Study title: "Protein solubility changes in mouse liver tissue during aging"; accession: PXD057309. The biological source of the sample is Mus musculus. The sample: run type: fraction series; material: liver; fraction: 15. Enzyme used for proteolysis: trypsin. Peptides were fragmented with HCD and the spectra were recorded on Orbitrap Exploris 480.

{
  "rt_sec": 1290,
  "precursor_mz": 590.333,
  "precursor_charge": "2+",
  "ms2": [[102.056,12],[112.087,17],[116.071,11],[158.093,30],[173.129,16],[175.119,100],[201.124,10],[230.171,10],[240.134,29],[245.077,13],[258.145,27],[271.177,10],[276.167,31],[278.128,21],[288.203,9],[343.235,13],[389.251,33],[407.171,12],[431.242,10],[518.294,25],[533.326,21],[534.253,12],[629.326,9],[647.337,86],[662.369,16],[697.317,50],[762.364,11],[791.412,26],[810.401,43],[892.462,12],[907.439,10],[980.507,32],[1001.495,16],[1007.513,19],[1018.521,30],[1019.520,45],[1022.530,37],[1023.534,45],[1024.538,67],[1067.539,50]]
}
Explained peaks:
175.119,y1
647.337,y5
389.251,y3
158.093,y1-NH3
791.412,b4
518.294,y4
533.326,b2
112.087,Imm-R-NH3
662.369,b3
102.056,Imm-E
892.462,b5
762.364,y6
271.177,y2-NH3
288.203,y2
629.326,y5-H2O
Sequences that fit:
  [TMTpro]-LDEETLR [confident]
Modifications: a TMTpro tag on the N-terminus
Calculated mass: 1178.6468 Da
Bond coverage: 6 of 6
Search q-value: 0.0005
Observed mass: 1178.651 Da
Stretches of unproven order: none